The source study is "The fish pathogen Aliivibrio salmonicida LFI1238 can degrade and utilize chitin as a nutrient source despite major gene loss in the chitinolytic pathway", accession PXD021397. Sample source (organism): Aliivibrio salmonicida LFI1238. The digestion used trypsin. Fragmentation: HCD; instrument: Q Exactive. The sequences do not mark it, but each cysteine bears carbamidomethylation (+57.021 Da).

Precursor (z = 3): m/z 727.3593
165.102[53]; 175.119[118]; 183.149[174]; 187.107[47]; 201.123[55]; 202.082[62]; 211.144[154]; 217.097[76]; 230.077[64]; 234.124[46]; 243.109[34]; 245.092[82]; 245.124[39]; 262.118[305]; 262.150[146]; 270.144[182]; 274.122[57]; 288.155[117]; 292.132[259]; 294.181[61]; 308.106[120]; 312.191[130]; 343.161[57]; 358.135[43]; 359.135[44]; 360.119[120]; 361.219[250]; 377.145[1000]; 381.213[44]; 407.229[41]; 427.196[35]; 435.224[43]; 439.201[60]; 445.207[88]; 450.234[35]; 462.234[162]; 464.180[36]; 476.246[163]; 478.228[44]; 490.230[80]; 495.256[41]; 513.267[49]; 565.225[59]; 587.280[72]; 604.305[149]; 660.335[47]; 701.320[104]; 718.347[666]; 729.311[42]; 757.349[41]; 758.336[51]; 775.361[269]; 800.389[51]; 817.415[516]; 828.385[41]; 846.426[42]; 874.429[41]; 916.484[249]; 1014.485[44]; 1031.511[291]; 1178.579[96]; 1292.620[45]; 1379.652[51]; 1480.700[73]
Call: FNDIPLTSNFDVVNQDVSR [high]
Mods: none; Elemental formula: C95H146N26O33; Theoretical neutral mass: 2179.0546 Da; Mass error: +0.7 ppm; Backbone bonds with an ion: 17 of 18; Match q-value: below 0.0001; Source protein: Membrane associated secretion system protein (tadG, B6ER02); Measured neutral mass: 2179.056 Da
Peak annotations: b3 = 377.145, y6 = 718.347, y7 = 817.415, b2 = 262.118, y9 = 1031.511, y3 = 361.219, y8 = 916.484, int. IP-CO = 183.149, y4 = 476.246, a4 = 462.234, int. IP = 211.144, y5 = 604.305, y2 = 262.150, int. PLT = 312.191, b3-NH3 = 360.119, y1 = 175.119, y6-NH3 = 701.320, y10 = 1178.579, b2-NH3 = 245.092, b4 = 490.230, y13 = 1480.700, b5 = 587.280, int. ND = 230.077, int. SN = 202.082, int. PLT-H2O = 294.181, int. NDI = 343.161, y7-NH3 = 800.389, y12 = 1379.652, int. PLTSN = 513.267, int. VS = 187.107, int. PLTSNF = 660.335, a2 = 234.124, y11 = 1292.620, y9-NH3 = 1014.485, b3-H2O = 359.135, int. NQD = 358.135, y2-NH3 = 245.124, int. SNFD = 464.180, y8-NH3++ = 450.234, int. NQ = 243.109